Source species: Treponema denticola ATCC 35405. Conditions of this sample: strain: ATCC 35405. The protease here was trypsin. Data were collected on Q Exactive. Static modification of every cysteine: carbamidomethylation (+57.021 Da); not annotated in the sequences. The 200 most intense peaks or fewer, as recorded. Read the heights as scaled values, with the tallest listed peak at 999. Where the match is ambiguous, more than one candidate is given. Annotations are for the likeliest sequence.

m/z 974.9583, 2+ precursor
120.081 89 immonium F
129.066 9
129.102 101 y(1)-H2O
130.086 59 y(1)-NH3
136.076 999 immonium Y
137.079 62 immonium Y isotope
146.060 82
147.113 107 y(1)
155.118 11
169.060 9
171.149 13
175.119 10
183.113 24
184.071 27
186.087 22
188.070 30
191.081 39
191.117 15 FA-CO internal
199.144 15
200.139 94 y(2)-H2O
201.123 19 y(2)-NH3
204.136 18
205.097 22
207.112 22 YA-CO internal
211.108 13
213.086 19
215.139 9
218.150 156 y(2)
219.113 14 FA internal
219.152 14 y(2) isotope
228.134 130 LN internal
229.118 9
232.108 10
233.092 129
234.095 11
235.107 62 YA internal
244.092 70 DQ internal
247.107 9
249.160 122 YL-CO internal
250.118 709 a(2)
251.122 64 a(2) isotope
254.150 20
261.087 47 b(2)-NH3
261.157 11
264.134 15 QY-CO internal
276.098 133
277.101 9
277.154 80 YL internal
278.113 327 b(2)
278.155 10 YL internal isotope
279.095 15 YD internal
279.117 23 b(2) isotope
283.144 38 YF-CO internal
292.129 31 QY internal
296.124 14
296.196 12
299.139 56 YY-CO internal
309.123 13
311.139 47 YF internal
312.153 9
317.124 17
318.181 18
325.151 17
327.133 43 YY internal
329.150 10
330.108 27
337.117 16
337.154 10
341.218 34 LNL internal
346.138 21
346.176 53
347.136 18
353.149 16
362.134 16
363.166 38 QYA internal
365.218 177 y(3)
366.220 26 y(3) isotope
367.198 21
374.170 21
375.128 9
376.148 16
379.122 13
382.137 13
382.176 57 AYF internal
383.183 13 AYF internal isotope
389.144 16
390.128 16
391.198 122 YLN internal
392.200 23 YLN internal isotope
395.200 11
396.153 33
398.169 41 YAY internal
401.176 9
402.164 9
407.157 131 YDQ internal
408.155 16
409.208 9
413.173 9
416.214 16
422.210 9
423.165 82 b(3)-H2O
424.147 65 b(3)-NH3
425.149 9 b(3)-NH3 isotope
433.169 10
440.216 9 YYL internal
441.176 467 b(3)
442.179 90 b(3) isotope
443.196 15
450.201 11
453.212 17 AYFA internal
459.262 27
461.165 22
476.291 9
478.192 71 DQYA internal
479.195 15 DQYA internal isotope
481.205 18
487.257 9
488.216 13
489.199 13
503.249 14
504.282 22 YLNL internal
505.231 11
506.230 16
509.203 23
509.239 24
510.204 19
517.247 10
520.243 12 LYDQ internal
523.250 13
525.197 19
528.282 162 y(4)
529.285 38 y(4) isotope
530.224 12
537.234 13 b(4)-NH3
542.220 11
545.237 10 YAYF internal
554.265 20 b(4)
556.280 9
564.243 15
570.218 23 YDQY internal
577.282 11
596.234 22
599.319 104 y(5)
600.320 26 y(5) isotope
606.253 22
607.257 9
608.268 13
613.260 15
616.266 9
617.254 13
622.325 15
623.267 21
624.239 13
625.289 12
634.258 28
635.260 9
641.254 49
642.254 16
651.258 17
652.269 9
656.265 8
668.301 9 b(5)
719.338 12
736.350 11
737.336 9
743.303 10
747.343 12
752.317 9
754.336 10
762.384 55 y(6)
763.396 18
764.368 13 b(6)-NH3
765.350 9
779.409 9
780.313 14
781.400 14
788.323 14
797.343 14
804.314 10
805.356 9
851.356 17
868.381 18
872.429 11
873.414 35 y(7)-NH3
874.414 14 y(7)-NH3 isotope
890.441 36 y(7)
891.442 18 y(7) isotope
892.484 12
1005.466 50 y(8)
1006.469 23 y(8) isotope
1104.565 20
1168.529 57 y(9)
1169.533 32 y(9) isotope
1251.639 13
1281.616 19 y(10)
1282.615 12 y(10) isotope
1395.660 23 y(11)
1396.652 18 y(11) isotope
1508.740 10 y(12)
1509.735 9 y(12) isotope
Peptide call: NYYLNLYDQYAYFAK (0.99)
Modified residues: none
Formula: C95H125N19O26
Calculated monoisotopic mass: 1947.9043 Da
Error: -1.2 ppm
Cleavages seen: 13 of 14
Organism: Treponema denticola
Another precursor seems to contribute: GQANTLIFPDLGAGNIGYK, charge 2, m/z 975.01; its peaks: b(2) = 186.087 | y(3) = 367.198 | y(8) = 779.409 | y(9) = 892.484 | y(11) = 1104.565 | y(12) = 1251.639